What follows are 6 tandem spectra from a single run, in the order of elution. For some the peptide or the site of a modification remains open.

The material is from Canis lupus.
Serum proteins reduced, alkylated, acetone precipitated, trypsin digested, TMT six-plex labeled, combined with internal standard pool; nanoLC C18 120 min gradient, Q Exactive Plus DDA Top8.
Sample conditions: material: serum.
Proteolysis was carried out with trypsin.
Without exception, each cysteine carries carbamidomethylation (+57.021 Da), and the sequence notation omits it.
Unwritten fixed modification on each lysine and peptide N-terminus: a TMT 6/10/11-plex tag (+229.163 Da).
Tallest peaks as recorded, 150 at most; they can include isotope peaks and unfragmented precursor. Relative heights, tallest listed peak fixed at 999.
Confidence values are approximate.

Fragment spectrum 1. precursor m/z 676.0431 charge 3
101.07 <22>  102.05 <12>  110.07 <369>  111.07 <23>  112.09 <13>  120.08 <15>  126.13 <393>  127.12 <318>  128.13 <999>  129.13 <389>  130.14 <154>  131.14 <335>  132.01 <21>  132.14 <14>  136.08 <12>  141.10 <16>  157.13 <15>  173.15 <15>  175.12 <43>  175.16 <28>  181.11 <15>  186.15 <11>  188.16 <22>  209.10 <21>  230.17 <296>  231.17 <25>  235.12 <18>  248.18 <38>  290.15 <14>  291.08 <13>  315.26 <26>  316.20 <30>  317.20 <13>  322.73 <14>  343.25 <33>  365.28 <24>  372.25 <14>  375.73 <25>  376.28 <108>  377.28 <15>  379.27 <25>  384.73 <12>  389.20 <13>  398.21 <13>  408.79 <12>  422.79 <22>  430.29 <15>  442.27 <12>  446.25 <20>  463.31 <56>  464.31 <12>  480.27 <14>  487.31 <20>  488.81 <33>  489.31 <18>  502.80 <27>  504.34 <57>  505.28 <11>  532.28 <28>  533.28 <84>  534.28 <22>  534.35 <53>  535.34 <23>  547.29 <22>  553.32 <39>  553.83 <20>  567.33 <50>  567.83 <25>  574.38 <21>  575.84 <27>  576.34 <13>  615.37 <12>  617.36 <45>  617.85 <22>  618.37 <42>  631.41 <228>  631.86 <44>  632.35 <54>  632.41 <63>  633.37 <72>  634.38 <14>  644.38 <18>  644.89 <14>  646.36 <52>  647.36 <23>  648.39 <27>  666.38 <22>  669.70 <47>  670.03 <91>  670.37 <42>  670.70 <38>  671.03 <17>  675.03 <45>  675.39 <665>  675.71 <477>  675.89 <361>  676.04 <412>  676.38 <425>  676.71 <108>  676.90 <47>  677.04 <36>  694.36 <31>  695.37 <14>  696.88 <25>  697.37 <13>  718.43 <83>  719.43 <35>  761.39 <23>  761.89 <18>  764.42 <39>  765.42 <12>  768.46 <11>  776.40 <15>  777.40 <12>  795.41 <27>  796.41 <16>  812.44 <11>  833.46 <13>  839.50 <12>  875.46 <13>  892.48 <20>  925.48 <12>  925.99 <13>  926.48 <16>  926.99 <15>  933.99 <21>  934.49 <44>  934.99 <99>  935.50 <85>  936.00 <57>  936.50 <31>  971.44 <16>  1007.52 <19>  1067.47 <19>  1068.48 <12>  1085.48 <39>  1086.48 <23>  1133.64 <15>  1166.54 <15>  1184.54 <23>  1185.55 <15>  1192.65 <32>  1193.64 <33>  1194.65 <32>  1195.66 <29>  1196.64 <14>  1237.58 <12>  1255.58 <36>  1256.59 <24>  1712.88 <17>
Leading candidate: KGLSCEQMEQK selected as M+1
Confidence: probable, 90%
PTMs: only the fixed ones | Residues the ladder does not order: K1-G2
Peak identities:
101.07: imm Q
102.05: imm E
126.13: reporter
127.12: reporter
128.13: reporter
129.13: reporter
130.14: reporter
131.14: reporter
132.14: reporter isotope
230.17: cleaved tag
231.17: cleaved tag isotope
322.73: b2^2
376.28: y1
377.28: y1 isotope
379.27: b3^2
422.79: b4^2
487.31: y2-NH3
502.80: b5^2
504.34: y2
567.33: b6^2
567.83: b6^2 isotope
615.37: y3-H2O
633.37: y3
634.38: y3 isotope
669.70: precursor-H2O^3
670.03: precursor-NH3^3
670.37: precursor-NH3^3 isotope
670.70: precursor-NH3^3 2nd isotope
671.03: precursor-NH3^3 3rd isotope
675.71: precursor^3
676.04: precursor^3 isotope
676.38: precursor^3 2nd isotope
696.88: b8^2
761.39: b9^2
761.89: b9^2 isotope
764.42: y4
765.42: y4 isotope
875.46: y5-NH3
892.48: y5
1133.64: b6

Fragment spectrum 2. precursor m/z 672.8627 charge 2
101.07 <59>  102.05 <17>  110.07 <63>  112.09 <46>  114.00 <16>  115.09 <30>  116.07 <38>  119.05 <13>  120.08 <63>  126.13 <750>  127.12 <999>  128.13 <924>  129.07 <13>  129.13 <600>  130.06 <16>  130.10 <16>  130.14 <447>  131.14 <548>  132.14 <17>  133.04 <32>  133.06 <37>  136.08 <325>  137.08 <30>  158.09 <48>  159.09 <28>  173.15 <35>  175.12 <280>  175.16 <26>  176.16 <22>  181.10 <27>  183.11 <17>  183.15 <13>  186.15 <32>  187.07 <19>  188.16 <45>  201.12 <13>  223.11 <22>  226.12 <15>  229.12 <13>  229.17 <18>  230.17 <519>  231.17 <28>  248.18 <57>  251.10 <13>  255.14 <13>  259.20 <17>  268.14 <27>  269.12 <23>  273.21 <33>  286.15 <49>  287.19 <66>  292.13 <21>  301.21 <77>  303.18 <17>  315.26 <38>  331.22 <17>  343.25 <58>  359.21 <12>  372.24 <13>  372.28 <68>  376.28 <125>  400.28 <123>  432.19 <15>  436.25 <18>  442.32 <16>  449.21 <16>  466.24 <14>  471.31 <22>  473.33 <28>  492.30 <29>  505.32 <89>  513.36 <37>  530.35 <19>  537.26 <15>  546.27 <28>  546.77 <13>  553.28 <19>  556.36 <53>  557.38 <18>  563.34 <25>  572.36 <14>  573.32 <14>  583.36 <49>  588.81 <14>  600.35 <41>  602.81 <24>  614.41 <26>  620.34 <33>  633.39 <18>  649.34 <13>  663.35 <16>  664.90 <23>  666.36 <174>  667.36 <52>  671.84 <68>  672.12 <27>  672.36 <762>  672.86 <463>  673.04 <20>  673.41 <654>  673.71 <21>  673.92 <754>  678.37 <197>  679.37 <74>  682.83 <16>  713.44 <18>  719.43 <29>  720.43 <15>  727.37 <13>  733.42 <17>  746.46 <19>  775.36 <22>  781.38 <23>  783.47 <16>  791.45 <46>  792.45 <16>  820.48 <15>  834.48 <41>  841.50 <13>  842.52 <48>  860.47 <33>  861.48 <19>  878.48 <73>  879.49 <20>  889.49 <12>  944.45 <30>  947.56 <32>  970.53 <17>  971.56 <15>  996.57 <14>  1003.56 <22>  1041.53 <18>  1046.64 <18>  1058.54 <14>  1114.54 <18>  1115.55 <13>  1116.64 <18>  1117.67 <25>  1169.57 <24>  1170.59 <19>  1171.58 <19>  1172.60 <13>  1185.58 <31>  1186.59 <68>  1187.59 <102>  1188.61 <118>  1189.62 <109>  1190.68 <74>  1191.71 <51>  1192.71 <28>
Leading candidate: GIYDLSYQR selected as M+1
Confidence: confident, 99%
PTMs: only the fixed ones | Protein match: Apolipoprotein B (APOB, A0A8I3S4D1) | Residues the ladder does not order: none
Peak identities:
101.07: imm Q
112.09: imm R-NH3
126.13: reporter
127.12: reporter
128.13: reporter
129.13: reporter
130.14: reporter
131.14: reporter
132.14: reporter isotope
136.08: imm Y
137.08: imm Y isotope
158.09: y1-NH3
175.12: y1
230.17: cleaved tag
231.17: cleaved tag isotope
259.20: a1
286.15: y2-NH3
287.19: b1
303.18: y2
372.28: a2
400.28: b2
449.21: y3-NH3
466.24: y3
553.28: y4
563.34: b3
663.35: precursor-H2O^2
666.36: y5
667.36: y5 isotope
672.36: precursor^2
672.86: precursor^2 isotope
678.37: b4
679.37: b4 isotope
781.38: y6
791.45: b5
792.45: b5 isotope
860.47: b6-H2O
861.48: b6-H2O isotope
878.48: b6
879.49: b6 isotope
944.45: y7
1041.53: b7

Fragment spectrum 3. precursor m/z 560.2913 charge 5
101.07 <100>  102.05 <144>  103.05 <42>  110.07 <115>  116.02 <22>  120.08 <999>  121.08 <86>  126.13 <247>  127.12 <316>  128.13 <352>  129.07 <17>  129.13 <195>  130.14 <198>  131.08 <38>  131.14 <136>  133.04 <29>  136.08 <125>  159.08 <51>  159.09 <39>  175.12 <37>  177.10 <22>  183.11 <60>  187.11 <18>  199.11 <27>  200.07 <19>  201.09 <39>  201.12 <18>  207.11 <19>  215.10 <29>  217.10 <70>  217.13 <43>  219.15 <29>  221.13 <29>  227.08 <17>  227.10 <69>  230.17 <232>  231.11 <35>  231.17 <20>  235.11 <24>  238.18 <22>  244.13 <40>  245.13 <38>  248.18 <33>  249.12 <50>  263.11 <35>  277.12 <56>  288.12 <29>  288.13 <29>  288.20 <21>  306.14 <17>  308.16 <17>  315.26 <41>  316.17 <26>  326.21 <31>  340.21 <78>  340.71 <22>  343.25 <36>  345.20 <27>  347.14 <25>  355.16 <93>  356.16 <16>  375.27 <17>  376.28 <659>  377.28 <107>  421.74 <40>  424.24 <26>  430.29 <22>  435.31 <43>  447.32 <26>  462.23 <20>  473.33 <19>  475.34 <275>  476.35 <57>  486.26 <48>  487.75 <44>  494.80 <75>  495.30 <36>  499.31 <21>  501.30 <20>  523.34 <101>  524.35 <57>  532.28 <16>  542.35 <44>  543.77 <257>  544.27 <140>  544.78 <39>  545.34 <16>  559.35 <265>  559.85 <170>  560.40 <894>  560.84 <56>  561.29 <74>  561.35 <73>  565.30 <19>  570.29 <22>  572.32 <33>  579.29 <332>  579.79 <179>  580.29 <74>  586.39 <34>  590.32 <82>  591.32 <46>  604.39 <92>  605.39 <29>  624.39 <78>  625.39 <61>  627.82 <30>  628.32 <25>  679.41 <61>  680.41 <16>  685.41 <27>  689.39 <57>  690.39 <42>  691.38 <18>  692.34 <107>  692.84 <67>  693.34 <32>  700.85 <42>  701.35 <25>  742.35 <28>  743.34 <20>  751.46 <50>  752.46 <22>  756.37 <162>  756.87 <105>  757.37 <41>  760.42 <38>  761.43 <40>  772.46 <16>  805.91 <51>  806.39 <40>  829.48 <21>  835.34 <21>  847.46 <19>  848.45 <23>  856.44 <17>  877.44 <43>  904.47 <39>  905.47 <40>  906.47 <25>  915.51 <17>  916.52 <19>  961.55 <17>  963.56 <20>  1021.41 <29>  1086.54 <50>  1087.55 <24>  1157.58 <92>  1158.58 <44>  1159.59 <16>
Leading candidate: IQAHYEDAPEQVFSAEFEVK selected as M+2
Confidence: confident, 99%
PTMs: only the fixed ones | Protein match: Complement C3 (C3, A0A8C0NYP3) | Residues the ladder does not order: Q2-A3, F13-E16
Peak identities:
101.07: imm Q
102.05: imm E
110.07: imm H
120.08: imm F
121.08: imm F isotope
126.13: reporter
127.12: reporter
128.13: reporter
129.13: reporter
130.14: reporter
131.08: internal SA-CO
131.14: reporter
136.08: imm Y
159.08: internal SA
199.11: internal PE-CO
201.09: internal AE
207.11: internal FS-CO
217.10: internal FS-H2O
227.10: internal PE
230.17: cleaved tag
231.17: cleaved tag isotope
235.11: internal FS
238.18: y2^2
249.12: internal EF-CO
277.12: internal EF
288.12: internal SAE
288.13: internal FSA-H2O
306.14: internal FSA
315.26: a1
340.21: b4^2
340.71: b4^2 isotope
343.25: b1
355.16: internal PEQ
356.16: internal PEQ isotope
376.28: y1
377.28: y1 isotope
421.74: b5^2
462.23: internal QVFS
475.34: y2
476.35: y2 isotope
486.26: b6^2
542.35: b3
543.77: b7^2
544.27: b7^2 isotope
544.78: b7^2 2nd isotope
570.29: b8-H2O^2
579.29: b8^2
579.79: b8^2 isotope
580.29: b8^2 2nd isotope
604.39: y3
605.39: y3 isotope
627.82: b9^2
679.41: b4
680.41: b4 isotope
692.34: b10^2
692.84: b10^2 isotope
693.34: b10^2 2nd isotope
751.46: y4
752.46: y4 isotope
756.37: b11^2
756.87: b11^2 isotope
757.37: b11^2 2nd isotope
805.91: b12^2
1086.54: b7
1087.55: b7 isotope
1157.58: b8
1158.58: b8 isotope
1159.59: b8 2nd isotope

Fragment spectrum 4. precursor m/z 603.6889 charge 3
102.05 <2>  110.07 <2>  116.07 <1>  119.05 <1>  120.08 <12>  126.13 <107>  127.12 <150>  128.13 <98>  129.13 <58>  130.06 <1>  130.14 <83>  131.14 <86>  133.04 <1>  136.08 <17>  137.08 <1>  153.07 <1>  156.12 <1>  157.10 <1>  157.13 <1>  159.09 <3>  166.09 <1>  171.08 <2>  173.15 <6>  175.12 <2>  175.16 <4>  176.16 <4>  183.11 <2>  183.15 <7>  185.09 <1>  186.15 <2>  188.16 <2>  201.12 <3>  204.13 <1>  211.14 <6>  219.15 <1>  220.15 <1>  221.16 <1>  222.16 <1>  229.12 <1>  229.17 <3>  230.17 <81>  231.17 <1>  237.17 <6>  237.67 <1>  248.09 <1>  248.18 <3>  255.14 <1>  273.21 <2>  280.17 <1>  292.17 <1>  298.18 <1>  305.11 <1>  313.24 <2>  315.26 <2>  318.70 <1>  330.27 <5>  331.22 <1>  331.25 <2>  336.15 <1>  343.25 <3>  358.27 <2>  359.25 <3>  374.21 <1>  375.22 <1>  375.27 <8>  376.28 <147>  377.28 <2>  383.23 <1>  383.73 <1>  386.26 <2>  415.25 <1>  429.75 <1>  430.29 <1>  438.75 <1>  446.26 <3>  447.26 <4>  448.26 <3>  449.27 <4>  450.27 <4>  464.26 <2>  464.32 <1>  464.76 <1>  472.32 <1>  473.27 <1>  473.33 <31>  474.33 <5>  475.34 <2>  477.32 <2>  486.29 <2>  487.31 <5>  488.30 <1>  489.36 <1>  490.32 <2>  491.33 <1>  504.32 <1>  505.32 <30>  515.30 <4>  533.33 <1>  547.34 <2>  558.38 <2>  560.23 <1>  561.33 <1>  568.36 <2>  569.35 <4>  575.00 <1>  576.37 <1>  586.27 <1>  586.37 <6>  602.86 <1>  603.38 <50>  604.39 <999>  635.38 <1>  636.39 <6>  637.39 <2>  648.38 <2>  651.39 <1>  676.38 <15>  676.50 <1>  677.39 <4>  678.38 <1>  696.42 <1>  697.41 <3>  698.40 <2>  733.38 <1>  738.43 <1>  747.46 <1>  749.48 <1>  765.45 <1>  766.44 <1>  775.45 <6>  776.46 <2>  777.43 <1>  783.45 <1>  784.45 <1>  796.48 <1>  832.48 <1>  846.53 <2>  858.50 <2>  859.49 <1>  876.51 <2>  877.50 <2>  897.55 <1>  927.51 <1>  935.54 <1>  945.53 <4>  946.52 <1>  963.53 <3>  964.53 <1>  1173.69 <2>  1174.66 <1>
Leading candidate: LFGEVTSPLYPK
Confidence: confident, 99%
PTMs: only the fixed ones | Residues the ladder does not order: none
Peak identities:
102.05: imm E
120.08: imm F
126.13: reporter
127.12: reporter
128.13: reporter
129.13: reporter
130.14: reporter
131.14: reporter
136.08: imm Y
137.08: imm Y isotope
157.10: internal SP-CO
183.11: internal VT-H2O
183.15: internal PL-CO
185.09: internal SP
201.12: internal VT
211.14: internal PL
229.12: internal EV
230.17: cleaved tag
231.17: cleaved tag isotope
237.17: y2^2
237.67: y2^2 isotope
280.17: internal SPL-H2O
298.18: internal SPL
315.26: a1
318.70: y3^2
343.25: b1
358.27: y1-H2O
359.25: y1-NH3
374.21: internal PLY
376.28: y1
377.28: y1 isotope
473.33: y2
474.33: y2 isotope
490.32: b2
491.33: b2 isotope
547.34: b3
636.39: y3
637.39: y3 isotope
676.38: b4
677.39: b4 isotope
747.46: a5
749.48: y4
775.45: b5
776.46: b5 isotope
846.53: y5
876.51: b6
877.50: b6 isotope
935.54: a7
945.53: b7-H2O
963.53: b7
964.53: b7 isotope

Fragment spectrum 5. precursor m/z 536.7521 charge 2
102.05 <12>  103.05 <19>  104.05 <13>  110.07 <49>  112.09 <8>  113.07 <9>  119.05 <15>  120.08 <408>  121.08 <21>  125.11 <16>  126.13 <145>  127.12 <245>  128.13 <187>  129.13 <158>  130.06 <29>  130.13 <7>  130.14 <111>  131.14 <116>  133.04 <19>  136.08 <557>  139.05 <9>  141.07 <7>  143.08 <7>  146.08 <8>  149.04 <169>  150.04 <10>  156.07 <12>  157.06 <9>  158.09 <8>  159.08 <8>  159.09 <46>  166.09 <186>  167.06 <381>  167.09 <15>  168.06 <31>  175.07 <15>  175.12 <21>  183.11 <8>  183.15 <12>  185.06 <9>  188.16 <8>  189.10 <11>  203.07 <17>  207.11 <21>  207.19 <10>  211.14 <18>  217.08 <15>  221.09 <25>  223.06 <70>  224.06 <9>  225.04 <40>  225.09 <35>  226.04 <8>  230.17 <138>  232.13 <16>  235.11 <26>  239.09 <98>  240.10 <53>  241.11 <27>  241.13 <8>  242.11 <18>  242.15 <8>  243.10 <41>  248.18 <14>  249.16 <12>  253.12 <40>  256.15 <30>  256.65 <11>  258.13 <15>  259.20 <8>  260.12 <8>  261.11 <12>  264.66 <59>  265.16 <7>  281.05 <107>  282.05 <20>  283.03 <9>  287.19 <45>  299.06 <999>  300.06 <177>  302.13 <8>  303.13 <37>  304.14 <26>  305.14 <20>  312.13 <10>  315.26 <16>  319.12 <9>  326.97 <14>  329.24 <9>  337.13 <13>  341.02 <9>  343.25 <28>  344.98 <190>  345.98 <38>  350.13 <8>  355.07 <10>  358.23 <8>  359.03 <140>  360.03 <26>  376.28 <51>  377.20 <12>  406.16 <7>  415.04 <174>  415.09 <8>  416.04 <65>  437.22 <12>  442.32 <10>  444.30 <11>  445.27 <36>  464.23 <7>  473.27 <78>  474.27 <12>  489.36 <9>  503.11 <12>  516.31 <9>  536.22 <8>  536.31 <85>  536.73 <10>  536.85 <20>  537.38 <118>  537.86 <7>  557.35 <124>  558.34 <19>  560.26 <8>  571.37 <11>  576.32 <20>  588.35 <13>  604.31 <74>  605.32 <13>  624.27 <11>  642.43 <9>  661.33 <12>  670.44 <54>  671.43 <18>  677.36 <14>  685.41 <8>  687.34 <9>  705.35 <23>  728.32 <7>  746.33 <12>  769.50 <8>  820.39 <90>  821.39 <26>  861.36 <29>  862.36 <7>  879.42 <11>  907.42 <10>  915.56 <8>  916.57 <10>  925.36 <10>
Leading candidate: GWMTDSF
Confidence: possible, 60%
Peak identities:
104.05: imm M
120.08: imm F
121.08: imm F isotope
126.13: reporter
127.12: reporter
128.13: reporter
129.13: reporter
130.13: reporter
130.14: reporter
131.14: reporter
159.09: imm W
166.09: y1
167.09: y1 isotope
230.17: cleaved tag
235.11: y2-H2O
253.12: y2
259.20: a1
287.19: b1
350.13: y3-H2O
445.27: a2
473.27: b2
474.27: b2 isotope
576.32: a3
604.31: b3
605.32: b3 isotope
677.36: a4
687.34: b4-H2O
705.35: b4
820.39: b5
821.39: b5 isotope
879.42: a6
907.42: b6

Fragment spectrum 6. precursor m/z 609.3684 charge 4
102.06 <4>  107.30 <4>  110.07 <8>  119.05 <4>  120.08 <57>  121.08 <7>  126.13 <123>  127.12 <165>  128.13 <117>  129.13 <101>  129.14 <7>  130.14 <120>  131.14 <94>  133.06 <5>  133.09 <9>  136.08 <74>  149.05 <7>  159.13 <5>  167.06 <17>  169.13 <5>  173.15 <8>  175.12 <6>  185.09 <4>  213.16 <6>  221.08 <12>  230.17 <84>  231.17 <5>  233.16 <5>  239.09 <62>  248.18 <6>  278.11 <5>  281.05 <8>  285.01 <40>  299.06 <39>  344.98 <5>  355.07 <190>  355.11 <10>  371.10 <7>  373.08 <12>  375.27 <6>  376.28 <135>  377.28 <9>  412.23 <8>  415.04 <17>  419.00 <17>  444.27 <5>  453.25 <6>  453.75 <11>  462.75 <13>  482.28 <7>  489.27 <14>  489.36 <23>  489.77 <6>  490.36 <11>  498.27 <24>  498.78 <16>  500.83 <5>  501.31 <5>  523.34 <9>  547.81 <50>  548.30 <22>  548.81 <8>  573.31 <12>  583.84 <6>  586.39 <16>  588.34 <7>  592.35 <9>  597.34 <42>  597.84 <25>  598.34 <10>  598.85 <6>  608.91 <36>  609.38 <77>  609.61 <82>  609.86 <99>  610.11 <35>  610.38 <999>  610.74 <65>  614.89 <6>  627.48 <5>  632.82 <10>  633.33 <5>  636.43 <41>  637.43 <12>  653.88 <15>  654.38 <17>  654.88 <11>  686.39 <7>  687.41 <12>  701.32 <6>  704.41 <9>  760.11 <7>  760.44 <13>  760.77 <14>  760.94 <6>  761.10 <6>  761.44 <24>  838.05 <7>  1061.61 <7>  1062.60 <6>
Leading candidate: DLDLHTAVVLVNYIFLK selected as M+3
Confidence: confident, 99%
PTMs: only the fixed ones | Protein match: Serpin family A member 3 (SERPINA3, A0A8P0NIS8) | Residues the ladder does not order: D1-D3, V11-N12, Y13-I14
Peak identities:
110.07: imm H
120.08: imm F
121.08: imm F isotope
126.13: reporter
127.12: reporter
128.13: reporter
129.13: reporter
129.14: reporter
130.14: reporter
131.14: reporter
136.08: imm Y
213.16: internal VL
230.17: cleaved tag
231.17: cleaved tag isotope
278.11: internal NY
376.28: y1
377.28: y1 isotope
412.23: b5^2
453.75: b6-H2O^2
462.75: b6^2
489.27: b7-H2O^2
489.36: y2
489.77: b7-H2O^2 isotope
490.36: y2 isotope
498.27: b7^2
498.78: b7^2 isotope
547.81: b8^2
573.31: b3
588.34: b9-H2O^2
597.34: b9^2
636.43: y3
637.43: y3 isotope
653.88: b10^2
654.38: b10^2 isotope
654.88: b10^2 2nd isotope
686.39: b4
760.44: b12^2
760.94: b12^2 isotope
761.44: b12^2 2nd isotope